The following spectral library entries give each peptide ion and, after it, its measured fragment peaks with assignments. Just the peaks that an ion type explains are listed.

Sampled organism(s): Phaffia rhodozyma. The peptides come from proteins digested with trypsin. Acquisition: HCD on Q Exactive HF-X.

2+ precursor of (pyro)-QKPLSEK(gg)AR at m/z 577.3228
175.119(42%) <y1>
222.123(12%) <b2-H2O>
240.134(51%) <b2>
246.156(10%) <y2>
337.186(12%) <b3>
422.275(9%) <a4>
448.750(16%) <y7-H2O++>
450.270(15%) <b4>
457.756(90%) <y7++>
488.294(19%) <y3>
617.335(17%) <y4>
704.368(100%) <y5>
817.452(30%) <y6>
896.494(37%) <y7-H2O>
914.505(83%) <y7>
ID confidence: 0.99

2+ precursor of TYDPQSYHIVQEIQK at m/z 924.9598
110.071(13%) <imm(H)>
129.102(23%) <y1-H2O>
130.086(15%) <y1-NH3>
147.113(17%) <y1>
237.123(50%) <a2>
257.160(12%) <y2-H2O>
258.145(32%) <y2-NH3>
265.117(17%) <b2>
275.171(19%) <y2>
380.145(19%) <b3>
388.253(13%) <y3>
517.295(10%) <y4>
613.271(10%) <int(PQSYH)>
645.354(9%) <y5>
678.351(9%) <y11-NH3++>
726.357(17%) <int(PQSYHI)>
726.885(11%) <y12-NH3++>
735.391(67%) <y12++>
735.892(100%) <y12++ 13C>
744.424(29%) <y6>
792.903(11%) <y13++>
793.402(20%) <y13++ 13C>
857.506(18%) <y7>
992.407(8%) <b8>
994.565(20%) <y8>
1105.493(8%) <b9>
1244.658(16%) <y10>
ID confidence: 0.99

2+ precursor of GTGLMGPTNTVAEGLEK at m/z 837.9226
129.102(22%) <y1-H2O>
130.087(11%) <y1-NH3>
143.118(14%) <int(GL-CO)>
147.113(23%) <y1>
159.076(12%) <b2>
171.113(17%) <int(GL)>
198.087(40%) <b3-H2O>
216.098(32%) <b3>
276.155(14%) <y2>
301.187(58%) <a4>
329.181(38%) <b4>
442.211(22%) <b5-H2O>
446.261(26%) <y4>
499.232(18%) <b6-H2O>
575.301(21%) <y5>
579.801(17%) <y11++>
646.339(38%) <y6>
745.406(22%) <y7>
846.454(21%) <y8>
960.498(18%) <y9>
1158.600(54%) <y11>
1215.623(100%) <y12>
1346.661(37%) <y13>
ID confidence: 0.99